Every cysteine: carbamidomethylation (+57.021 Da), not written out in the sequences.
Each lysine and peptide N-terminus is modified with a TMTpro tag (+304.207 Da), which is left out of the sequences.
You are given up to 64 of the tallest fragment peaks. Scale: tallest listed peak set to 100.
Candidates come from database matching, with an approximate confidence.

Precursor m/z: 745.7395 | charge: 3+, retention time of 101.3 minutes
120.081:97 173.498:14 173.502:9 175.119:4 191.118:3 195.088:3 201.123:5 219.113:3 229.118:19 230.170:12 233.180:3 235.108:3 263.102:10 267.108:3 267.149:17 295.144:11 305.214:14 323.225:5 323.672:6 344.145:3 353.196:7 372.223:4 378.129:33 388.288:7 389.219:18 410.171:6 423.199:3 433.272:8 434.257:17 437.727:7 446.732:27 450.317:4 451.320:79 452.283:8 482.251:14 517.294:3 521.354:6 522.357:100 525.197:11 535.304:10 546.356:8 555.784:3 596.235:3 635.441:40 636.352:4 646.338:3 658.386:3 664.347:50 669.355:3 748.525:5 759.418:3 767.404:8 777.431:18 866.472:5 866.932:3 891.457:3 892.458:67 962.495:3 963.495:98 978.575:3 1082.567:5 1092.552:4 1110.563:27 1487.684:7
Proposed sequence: ETELDAFFDDLLAK (confidence 99%)
Modified residues: only the fixed ones
Monoisotopic mass: 2234.1968 Da
Mass error: -0.0 ppm
Explained intensity: 78%
Backbone bonds with an ion: 12 of 13
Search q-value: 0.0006
From protein: Secretagogin (Scgn, Q6R556)
Location: 34-47
Neutral mass: 2234.197 Da
Stretches of unproven order: none
Interpreted peaks: y(1) +K 451.320, y(2) +A 522.357, y(3) +L 635.441, y(4) +L 748.525, y(6) +DD 978.575, b(1) +E 434.257, b(2) +T 535.304, b(3) +E 664.347, b(4) +L 777.431, b(5) +D 892.458, b(6) +A 963.495, b(7) +F 1110.563, b(10) +FDD 1487.684, b(2)-H2O 517.294, b(3)-H2O 646.338, b(4)-H2O 759.418, b(7)-H2O 1092.552, a(3) 636.352, a(7) 1082.567, internal AF-CO 191.118, internal LD-CO 201.123, internal AF 219.113, internal LD 229.118, internal FD-CO 235.108, internal FD 263.102, internal FF-CO 267.149, internal FF 295.144, internal DDL 344.145, internal FDD 378.129, internal FFD 410.171, internal FFDD 525.197, imm(F) 120.081, tag ion 305.214

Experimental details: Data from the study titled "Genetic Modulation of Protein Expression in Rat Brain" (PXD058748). Taxonomy: Rattus norvegicus. Recorded for this sample: material: whole brain. Enzyme: trypsin. How were the spectra acquired? On Orbitrap Fusion, using HCD.